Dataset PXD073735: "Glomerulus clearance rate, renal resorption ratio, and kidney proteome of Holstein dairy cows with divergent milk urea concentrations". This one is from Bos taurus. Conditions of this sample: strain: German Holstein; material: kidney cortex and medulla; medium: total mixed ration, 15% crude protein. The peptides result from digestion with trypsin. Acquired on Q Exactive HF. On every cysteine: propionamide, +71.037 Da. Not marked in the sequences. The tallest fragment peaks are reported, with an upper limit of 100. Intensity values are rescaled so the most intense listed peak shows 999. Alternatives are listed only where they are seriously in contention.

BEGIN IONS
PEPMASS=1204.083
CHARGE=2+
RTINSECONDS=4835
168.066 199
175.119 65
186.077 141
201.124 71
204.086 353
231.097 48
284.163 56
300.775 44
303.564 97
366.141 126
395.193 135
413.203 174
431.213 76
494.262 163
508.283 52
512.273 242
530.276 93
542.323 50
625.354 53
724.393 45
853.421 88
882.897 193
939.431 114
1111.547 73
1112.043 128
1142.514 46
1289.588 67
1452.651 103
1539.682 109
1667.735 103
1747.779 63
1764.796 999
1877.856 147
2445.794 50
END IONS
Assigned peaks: 175.119 y1, 724.393 y6, 853.421 y7, 1142.514 y10, 1289.588 y11, 1452.651 y12, 1539.682 y13, 1667.735 y15, 1764.796 y16, 882.897 y16++, 1877.856 y17, 939.431 y17++, 231.097 b2, 431.213 b4, 530.276 b5, 1747.779 y16-NH3, 413.203 b4-H2O, 512.273 b5-H2O, 625.354 b6-H2O, 201.124 int(TV)
Suggested sequence: ETVTVLPGASYFSSDESFAMIR [0.99]
Modified residues: none
Elemental formula: C107H163N25O36S
Monoisotopic mass: 2406.1413 Da
Share of listed intensity explained: 64%
Bonds covered: 12 of 21
Protein: Succinyl-CoA:3-ketoacid-coenzyme A transferase (OXCT1, A0A3Q1LIX4)
Position in protein: 369-390
Organism: Bos taurus